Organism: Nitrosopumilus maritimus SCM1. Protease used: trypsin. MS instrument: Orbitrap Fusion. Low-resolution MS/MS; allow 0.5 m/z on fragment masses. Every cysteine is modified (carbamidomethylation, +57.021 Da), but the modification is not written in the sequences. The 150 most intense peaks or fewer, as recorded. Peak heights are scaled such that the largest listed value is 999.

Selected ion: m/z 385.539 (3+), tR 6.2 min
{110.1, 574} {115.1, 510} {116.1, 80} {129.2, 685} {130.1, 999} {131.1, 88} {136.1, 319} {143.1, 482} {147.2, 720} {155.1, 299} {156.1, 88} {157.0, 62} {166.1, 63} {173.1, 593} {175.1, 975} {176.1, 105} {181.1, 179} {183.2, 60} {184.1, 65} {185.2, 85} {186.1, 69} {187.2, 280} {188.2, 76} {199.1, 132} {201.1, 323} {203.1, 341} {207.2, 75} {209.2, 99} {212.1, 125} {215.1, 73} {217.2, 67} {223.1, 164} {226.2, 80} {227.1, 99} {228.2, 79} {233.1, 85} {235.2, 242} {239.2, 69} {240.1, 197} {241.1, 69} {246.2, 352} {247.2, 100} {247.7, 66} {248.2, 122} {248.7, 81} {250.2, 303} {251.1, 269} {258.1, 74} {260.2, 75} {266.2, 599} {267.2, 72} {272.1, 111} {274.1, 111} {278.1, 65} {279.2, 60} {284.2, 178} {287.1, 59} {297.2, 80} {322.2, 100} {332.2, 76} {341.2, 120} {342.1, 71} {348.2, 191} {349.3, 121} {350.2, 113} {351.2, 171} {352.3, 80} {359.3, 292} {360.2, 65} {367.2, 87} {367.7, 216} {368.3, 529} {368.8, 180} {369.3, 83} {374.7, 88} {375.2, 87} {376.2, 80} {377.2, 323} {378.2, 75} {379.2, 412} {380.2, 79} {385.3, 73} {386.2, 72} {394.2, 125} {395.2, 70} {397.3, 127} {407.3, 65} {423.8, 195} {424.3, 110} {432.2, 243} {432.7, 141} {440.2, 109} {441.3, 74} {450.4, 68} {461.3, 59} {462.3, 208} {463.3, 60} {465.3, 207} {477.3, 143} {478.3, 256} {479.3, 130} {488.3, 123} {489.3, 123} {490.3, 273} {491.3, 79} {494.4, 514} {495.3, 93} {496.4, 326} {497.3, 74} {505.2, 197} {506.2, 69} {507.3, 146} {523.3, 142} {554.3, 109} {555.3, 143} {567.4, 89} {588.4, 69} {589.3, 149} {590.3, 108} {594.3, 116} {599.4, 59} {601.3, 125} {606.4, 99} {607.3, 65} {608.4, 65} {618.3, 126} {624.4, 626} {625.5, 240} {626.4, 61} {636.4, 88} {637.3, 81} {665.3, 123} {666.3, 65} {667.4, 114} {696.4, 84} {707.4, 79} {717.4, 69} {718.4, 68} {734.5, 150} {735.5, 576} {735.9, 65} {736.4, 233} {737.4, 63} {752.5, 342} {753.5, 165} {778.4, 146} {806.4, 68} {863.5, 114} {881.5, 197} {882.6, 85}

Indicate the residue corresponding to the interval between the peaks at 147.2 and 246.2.
Taking the difference yields 99.0, in agreement with valine (V), residue mass 99.1.

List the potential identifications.
MAAEQGAHIVK
Posterior probability: 0.99

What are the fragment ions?
- H immonium, 110.1
- y(1)-H2O, 129.2
- y(1), 147.2
- a(2), 175.1
- b(2), 203.1
- y(2), 246.2
- b(5)++, 266.2
- b(3), 274.1
- y(5)++, 284.2
- y(3), 359.3
- y(3) iso1, 360.2
- y(7)++, 377.2
- y(4)-H2O, 478.3
- y(4), 496.4
- y(4) iso1, 497.3
- y(5), 567.4
- b(6), 588.4
- y(6), 624.4
- y(6) iso1, 625.5
- y(7), 752.5
- y(7) iso1, 753.5
- y(8), 881.5
- y(8) iso1, 882.6